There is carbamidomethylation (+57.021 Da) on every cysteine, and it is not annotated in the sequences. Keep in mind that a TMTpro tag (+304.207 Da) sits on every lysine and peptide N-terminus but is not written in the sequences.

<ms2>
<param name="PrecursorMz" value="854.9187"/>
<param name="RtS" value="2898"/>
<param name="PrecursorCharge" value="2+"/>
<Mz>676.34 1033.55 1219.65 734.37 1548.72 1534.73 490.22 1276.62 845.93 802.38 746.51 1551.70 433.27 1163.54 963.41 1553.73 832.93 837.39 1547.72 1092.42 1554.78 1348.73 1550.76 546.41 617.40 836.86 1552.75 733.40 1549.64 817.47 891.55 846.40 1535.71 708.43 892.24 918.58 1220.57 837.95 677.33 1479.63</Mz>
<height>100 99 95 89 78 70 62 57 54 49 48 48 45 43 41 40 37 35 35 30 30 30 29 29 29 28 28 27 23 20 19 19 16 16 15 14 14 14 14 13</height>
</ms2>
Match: QLAEATDADEADR (99%)
Formula: C63[13C]7H114N18[15N]2O29
Precursor error: -0.4 ppm
Cleavages seen: 10 of 12
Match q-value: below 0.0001
Taxon: Streptomyces formicae
Peak assignments:
490.22	y4+
676.34	y6+
892.24	y8+
963.41	y9+
1092.42	y10+
1163.54	y11+
1276.62	y12+
433.27	b1+
546.41	b2+
617.40	b3+
746.51	b4+
817.47	b5+
918.58	b6+
1033.55	b7+
1219.65	b9+
1348.73	b10+
1534.73	b12+
845.93	prec-H2O++
677.33	y6+ M+1
1220.57	b9+ M+1
1535.71	b12+ M+1

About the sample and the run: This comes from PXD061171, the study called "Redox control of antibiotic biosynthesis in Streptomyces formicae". Sample: Streptomyces formicae. Sample details: material: whole-cell biomass; medium: SFM agar; time: 5 days growth. Digest: trypsin. Setup: Orbitrap Eclipse, CID. Low-resolution MS/MS; allow 0.5 m/z on fragment masses.